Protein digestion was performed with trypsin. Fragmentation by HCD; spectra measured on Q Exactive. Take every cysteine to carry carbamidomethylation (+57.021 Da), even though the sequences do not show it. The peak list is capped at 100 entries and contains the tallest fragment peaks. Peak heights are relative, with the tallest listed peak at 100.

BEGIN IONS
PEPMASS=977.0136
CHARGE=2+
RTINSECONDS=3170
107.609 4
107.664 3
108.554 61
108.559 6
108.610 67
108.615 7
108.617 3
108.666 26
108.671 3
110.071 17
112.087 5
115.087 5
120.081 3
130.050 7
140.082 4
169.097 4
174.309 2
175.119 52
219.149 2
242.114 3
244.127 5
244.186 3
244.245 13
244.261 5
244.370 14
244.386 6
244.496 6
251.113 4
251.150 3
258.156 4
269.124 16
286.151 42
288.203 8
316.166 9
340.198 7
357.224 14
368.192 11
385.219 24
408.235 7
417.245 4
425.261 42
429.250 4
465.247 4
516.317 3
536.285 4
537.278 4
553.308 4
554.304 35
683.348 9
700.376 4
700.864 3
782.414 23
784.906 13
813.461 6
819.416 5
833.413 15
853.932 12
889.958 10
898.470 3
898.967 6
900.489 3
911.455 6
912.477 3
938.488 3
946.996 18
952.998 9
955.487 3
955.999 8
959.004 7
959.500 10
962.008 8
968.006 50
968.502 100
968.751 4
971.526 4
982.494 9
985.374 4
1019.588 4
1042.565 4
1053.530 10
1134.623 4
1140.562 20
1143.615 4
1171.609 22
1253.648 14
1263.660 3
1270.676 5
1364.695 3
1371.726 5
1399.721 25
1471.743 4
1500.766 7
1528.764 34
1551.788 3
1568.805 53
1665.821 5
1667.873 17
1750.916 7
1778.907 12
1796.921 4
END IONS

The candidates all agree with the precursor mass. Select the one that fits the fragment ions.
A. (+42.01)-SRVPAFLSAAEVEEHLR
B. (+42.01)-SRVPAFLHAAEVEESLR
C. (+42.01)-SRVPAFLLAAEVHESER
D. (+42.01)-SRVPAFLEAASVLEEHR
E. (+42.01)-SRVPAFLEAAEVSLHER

Select A ((+42.01)-SRVPAFLSAAEVEEHLR). Matched b and y ions: 33 for A, 20 for B, 17 for C, 21 for D and 19 for E.

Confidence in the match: 99%
Peak annotations: 175.119: y1 +R | 288.203: y2 +L | 425.261: y3 +H | 554.304: y4 +E | 683.348: y5 +E | 782.414: y6 +V | 911.455: y7 +E | 982.494: y8 +A | 1053.530: y9 +A | 1140.562: y10 +S | 1253.648: y11 +L | 700.864: y12++ +F | 1471.743: y13 +A | 1568.805: y14 +P | 784.906: y14++ | 1667.873: y15 +V | 130.050: b1 +(+42.01)-S | 286.151: b2 +R | 385.219: b3 +V | 553.308: b5 +PA | 700.376: b6 +F | 813.461: b7 +L | 900.489: b8 +S | 971.526: b9 +A | 1042.565: b10 +A | 1171.609: b11 +E | 1270.676: b12 +V | 1399.721: b13 +E | 1528.764: b14 +E | 1665.821: b15 +H | 833.413: b15++ | 1778.907: b16 +L | 889.958: b16++ | 408.235: y3-NH3 | 537.278: y4-NH3 | 1551.788: y14-NH3 | 269.124: b2-NH3 | 368.192: b3-NH3 | 465.247: b4-NH3 | 536.285: b5-NH3 | 258.156: a2 | 357.224: a3 | 1143.615: a11 | 1371.726: a13 | 1500.766: a14 | 1750.916: a16 | 968.006: p-H2O++ | 968.502: p-NH3++ | 169.097: internal PA | 251.150: internal HL | 316.166: internal PAF | 429.250: internal PAFL | 110.071: imm H | 112.087: imm R-NH3 | 120.081: imm F